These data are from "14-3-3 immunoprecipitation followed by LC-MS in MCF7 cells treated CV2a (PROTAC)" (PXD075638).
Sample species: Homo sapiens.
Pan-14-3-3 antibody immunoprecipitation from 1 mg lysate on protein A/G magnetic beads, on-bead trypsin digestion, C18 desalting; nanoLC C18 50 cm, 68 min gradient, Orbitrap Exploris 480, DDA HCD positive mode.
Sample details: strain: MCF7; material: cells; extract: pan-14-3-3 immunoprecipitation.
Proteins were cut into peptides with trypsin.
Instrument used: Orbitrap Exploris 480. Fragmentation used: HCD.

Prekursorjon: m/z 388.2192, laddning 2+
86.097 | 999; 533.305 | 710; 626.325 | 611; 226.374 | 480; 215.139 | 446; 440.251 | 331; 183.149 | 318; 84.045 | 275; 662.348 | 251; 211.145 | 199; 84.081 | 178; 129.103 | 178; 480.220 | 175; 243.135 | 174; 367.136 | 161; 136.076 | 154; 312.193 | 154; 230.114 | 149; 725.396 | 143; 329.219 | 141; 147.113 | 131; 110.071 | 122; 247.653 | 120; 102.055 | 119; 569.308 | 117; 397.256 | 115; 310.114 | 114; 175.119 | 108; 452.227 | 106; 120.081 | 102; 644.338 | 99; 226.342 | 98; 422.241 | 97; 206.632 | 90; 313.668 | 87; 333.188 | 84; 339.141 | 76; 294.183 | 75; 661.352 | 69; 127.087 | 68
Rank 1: LESLASR (good)
Modified residues: none
Elemental formula: C32H58N10O12
Calculated mass: 774.4236 Da
Precursor mass error: +0.4 ppm
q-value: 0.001
Peak identities:
86.097 | 999 = imm L/I; 533.305 | 710 = y5; 626.325 | 611 = unknown; 226.374 | 480 = unknown; 215.139 | 446 = a2; 440.251 | 331 = unknown; 183.149 | 318 = unknown; 84.045 | 275 = imm E-H2O; 662.348 | 251 = y6; 211.145 | 199 = unknown; 84.081 | 178 = unknown; 129.103 | 178 = unknown; 480.220 | 175 = unknown; 243.135 | 174 = b2; 367.136 | 161 = unknown; 136.076 | 154 = unknown; 312.193 | 154 = unknown; 230.114 | 149 = unknown; 725.396 | 143 = unknown; 329.219 | 141 = unknown; 147.113 | 131 = unknown; 110.071 | 122 = unknown; 247.653 | 120 = unknown; 102.055 | 119 = imm E; 569.308 | 117 = unknown; 397.256 | 115 = unknown; 310.114 | 114 = unknown; 175.119 | 108 = y1; 452.227 | 106 = unknown; 120.081 | 102 = unknown; 644.338 | 99 = y6-H2O; 226.342 | 98 = unknown; 422.241 | 97 = unknown; 206.632 | 90 = unknown; 313.668 | 87 = unknown; 333.188 | 84 = y3; 339.141 | 76 = unknown; 294.183 | 75 = unknown; 661.352 | 69 = unknown; 127.087 | 68 = unknown